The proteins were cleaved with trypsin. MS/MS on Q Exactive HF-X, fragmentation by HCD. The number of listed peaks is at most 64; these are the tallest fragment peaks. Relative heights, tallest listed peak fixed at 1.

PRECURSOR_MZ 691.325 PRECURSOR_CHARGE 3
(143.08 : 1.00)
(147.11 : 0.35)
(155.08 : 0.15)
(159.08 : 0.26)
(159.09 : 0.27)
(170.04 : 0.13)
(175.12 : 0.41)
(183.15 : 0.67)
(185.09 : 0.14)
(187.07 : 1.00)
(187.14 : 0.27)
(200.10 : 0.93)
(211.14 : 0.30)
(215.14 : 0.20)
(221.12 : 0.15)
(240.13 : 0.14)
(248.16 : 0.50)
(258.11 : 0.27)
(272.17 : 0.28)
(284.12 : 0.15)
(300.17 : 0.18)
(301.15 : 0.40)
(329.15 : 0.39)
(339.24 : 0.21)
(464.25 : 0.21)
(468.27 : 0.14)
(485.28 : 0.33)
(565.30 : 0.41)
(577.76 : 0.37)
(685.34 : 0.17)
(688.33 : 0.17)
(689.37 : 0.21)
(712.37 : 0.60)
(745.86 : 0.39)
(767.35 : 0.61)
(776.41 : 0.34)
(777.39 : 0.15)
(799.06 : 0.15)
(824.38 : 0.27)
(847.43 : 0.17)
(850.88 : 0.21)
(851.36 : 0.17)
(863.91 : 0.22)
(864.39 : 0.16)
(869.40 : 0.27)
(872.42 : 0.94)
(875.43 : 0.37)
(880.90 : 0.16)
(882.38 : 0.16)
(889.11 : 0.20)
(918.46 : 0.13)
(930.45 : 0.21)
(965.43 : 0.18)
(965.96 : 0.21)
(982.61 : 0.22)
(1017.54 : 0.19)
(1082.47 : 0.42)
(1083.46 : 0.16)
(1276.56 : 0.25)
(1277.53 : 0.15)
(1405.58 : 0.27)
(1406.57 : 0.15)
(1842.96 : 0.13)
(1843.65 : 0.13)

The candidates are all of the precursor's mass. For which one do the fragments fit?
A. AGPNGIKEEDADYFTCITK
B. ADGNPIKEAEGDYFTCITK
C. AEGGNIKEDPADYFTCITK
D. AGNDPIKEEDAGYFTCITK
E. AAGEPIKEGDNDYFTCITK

The answer is E. Count the b and y ions that match: 6 for A, 7 for B, 7 for C, 6 for D and 13 for E.

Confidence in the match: confident, 99%
Explained peaks: {"b2": 143.08, "y15(2+)": 872.42, "b3": 200.10, "y13(2+)": 767.35, "y6": 712.37, "y2": 248.16, "y5": 565.30, "a4": 301.15, "b4": 329.15, "y7": 875.43, "y1": 147.11, "int. AGE": 258.11, "y12": 1405.58, "y11": 1276.56, "y15-NH3(2+)": 863.91, "int. PIK": 339.24, "y4": 464.25}